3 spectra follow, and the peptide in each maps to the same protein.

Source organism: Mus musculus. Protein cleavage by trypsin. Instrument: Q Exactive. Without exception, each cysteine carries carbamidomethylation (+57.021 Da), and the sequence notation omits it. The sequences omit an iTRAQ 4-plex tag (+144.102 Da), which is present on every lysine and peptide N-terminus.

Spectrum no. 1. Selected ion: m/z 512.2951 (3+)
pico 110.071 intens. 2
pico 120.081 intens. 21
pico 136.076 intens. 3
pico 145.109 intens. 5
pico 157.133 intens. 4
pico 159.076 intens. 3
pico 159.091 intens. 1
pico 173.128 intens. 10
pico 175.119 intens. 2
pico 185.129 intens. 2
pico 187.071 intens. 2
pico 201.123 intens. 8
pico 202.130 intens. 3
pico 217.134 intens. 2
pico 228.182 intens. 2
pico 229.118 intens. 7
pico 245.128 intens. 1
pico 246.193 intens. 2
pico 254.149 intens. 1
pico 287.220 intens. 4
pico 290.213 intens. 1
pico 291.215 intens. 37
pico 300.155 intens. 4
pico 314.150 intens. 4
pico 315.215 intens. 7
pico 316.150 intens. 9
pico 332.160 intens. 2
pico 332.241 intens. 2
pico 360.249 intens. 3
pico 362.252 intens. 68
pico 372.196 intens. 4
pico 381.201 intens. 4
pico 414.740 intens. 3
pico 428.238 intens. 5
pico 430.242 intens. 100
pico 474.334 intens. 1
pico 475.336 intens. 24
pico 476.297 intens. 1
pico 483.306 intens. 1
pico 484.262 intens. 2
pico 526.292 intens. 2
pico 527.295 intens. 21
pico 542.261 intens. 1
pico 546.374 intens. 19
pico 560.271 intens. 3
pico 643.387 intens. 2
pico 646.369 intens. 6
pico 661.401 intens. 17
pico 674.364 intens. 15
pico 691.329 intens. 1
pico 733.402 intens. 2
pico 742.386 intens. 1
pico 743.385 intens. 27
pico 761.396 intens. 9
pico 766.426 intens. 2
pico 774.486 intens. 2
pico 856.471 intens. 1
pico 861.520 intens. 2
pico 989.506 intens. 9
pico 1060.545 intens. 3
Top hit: GIDPFSLDALAK
Conf.: 99%
Peak assignments: b3 = 430.242 | y2 = 362.252 | y1 = 291.215 | b6-18 = 743.385 | y3 = 475.336 | immonium F = 120.081 | b4 = 527.295 | y4 = 546.374 | y5 = 661.401 | b5 = 674.364 | int. SL-28 = 173.128 | b8 = 989.506 | int. SLD = 316.150 | b6 = 761.396 | int. SL = 201.123 | b2 = 315.215 | int. ID = 229.118 | a5 = 646.369 | cleaved tag = 145.109 | a2 = 287.220 | int. AL-28 = 157.133 | int. PFS-18 = 314.150 | int. LDA = 300.155 | int. PFSLD = 560.271 | b1 = 202.130 | b9 = 1060.545 | int. DA-28 = 159.076 | int. PFS = 332.160 | y7 = 861.520 | int. DA = 187.071 | y6 = 774.486 | y5-18 = 643.387 | int. PF-28 = 217.134 | int. AL = 185.129 | a6 = 733.402 | int. PF = 245.128 | b7-18 = 856.471

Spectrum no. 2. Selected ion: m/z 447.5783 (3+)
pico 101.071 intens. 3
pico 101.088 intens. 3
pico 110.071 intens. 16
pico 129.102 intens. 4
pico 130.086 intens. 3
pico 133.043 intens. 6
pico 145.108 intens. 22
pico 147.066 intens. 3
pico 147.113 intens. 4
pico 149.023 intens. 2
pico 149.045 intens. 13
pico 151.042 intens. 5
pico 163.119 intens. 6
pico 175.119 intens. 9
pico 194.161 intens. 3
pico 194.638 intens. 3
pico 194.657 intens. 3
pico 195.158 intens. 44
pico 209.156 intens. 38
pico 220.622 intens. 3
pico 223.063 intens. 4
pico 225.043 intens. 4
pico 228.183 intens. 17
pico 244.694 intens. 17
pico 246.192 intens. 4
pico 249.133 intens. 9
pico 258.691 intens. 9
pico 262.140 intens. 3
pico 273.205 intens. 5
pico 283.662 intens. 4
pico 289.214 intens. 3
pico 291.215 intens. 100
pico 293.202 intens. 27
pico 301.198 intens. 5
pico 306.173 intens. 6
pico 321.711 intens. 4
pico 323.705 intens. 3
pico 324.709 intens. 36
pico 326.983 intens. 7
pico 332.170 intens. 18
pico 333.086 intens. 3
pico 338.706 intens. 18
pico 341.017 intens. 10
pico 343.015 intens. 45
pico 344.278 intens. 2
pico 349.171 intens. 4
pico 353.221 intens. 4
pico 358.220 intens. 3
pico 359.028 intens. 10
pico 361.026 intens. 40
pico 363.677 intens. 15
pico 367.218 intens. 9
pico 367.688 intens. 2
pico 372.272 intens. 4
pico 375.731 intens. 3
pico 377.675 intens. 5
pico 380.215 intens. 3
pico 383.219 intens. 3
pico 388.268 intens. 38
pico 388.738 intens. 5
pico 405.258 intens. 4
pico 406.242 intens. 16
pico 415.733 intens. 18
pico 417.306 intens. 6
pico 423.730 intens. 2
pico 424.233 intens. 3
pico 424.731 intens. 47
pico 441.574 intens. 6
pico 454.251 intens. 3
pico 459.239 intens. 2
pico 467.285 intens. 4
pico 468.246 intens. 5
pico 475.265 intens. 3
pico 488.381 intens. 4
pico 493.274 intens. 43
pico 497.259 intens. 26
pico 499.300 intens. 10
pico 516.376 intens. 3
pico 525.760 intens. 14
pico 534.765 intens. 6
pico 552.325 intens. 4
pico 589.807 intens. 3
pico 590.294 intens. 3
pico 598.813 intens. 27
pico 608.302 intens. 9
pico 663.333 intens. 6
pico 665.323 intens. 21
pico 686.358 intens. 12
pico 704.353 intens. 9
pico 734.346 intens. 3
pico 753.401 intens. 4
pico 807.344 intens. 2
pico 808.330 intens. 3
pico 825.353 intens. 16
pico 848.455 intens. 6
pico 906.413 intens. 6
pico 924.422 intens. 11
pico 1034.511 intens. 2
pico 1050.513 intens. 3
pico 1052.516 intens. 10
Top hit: KVCGDSDK
Conf.: 99%
Peak assignments: y1 = 291.215 | b5(2+) = 424.731 | y3 = 493.274 | b1(2+) = 209.156 | cleaved tag = 145.108 | y5 = 665.323 | b3(2+) = 338.706 | y6 = 825.353 | y2 = 406.242 | b7(2+) = 525.760 | y7 = 924.422 | y4 = 608.302 | b4(2+) = 367.218 | b2(2+) = 258.691 | b1 = 417.306 | immonium C(cam) = 133.043 | y7-18 = 906.413 | b5 = 848.455 | precursor-18(3+) = 441.574 | y1-18 = 273.205 | b6(2+) = 468.246 | a2 = 488.381 | y3-18 = 475.265 | int. CGD = 333.086 | y4-18 = 590.294 | y6-17 = 808.330 | b2 = 516.376 | b7 = 1050.513 | y6-18 = 807.344 | b6-18(2+) = 459.239

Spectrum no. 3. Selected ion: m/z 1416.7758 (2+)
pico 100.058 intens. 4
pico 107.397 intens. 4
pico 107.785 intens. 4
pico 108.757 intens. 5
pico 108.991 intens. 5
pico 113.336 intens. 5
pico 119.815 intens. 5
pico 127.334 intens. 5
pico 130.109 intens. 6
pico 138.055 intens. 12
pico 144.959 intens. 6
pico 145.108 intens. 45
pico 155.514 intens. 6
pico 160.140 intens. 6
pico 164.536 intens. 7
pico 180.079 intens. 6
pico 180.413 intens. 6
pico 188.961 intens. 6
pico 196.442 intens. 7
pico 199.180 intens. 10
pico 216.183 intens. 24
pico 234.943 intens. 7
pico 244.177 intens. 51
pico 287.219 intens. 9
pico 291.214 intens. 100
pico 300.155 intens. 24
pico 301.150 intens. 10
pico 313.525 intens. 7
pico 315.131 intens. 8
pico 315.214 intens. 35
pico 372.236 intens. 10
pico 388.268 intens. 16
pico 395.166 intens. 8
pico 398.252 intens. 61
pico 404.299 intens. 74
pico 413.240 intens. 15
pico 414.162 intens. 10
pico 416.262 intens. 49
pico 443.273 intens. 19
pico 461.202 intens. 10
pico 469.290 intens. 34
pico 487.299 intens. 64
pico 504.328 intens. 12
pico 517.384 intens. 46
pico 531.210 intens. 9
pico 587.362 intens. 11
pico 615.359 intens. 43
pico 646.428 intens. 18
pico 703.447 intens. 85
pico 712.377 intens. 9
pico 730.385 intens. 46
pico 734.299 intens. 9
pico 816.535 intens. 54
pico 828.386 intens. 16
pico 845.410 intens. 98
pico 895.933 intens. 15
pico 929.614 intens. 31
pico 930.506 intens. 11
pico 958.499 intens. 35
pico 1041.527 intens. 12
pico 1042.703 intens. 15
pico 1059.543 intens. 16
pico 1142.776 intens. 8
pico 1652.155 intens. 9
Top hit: VATAQDDITGDGTTSNVLIIGELLK
Conf.: 99%
Peak assignments: y1 = 291.214 | b7 = 845.410 | y5 = 703.447 | y2 = 404.299 | b4 = 487.299 | b3-18 = 398.252 | y6 = 816.535 | b1 = 244.177 | b3 = 416.262 | b6 = 730.385 | y3 = 517.384 | cleaved tag = 145.108 | b5 = 615.359 | b8 = 958.499 | b2 = 315.214 | b4-18 = 469.290 | y7 = 929.614 | a1 = 216.183 | int. IGE = 300.155 | y4 = 646.428 | b7-17 = 828.386 | a3 = 388.268 | b9 = 1059.543 | y8 = 1042.703 | int. IIGE = 413.240 | b9-18 = 1041.527 | a5 = 587.362 | a8 = 930.506 | int. TAQ = 301.150 | a2 = 287.219 | b6-18 = 712.377 | int. AQD = 315.131

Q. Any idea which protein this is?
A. T-complex protein 1 subunit zeta (Cct6a, P80317).

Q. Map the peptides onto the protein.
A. VATAQDDITGDGTTSNVLIIGELLK (80-104), KVCGDSDK (280-287), GIDPFSLDALAK (296-307).

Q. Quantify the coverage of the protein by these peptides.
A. The protein has 531 residues and they cover 45 of them (8%).